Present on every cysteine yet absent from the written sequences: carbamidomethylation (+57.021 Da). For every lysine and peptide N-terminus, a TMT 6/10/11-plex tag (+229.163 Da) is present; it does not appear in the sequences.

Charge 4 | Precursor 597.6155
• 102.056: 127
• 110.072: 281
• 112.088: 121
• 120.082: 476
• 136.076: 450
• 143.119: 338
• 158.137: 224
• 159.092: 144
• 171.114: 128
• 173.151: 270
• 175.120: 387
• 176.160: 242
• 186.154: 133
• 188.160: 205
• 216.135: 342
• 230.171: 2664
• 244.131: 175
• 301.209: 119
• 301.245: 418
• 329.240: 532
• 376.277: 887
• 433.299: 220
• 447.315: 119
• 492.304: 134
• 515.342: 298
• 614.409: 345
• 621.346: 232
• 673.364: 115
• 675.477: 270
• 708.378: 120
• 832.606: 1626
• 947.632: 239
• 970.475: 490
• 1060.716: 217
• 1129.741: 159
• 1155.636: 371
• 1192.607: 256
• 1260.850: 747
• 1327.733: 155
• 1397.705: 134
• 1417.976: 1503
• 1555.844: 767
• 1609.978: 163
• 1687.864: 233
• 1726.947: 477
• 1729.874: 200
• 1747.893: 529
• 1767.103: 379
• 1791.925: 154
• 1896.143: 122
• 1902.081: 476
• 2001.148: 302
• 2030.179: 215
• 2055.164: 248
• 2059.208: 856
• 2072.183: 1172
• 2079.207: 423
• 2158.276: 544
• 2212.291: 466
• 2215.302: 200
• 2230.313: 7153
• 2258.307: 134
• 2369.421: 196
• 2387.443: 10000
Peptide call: VYESFDKIDVKK - near certain, 99%
PTMs: only the fixed ones | Theoretical neutral mass: 2386.4283 Da | Share of listed intensity explained: 54% | Protein's organism: Cupriavidus necator | Measured neutral mass: 2386.433 Da | Stretches of unproven order: F5-D6, V10-K11
Fragment ions: 102.056: immonium E, 120.082: immonium F, 136.076: immonium Y, 230.171: tag ion, 301.245: a1, 329.240: b1, 376.277: y1, 492.304: b2, 621.346: b3, 708.378: b4, 832.606: y3, 947.632: y4, 970.475: b6, 1060.716: y5, 1327.733: b7, 1417.976: y6, 1555.844: b9, 1767.103: y9, 1896.143: y10, 2059.208: y11, 2387.443: prec

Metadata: Sample: Cupriavidus necator H16. Conditions of this sample: strain: H16; material: cells. The proteins underwent trypsin digestion. Spectra were acquired on Q Exactive. Where isotope peaks gave a fragment's charge, it was converted to its singly charged m/z.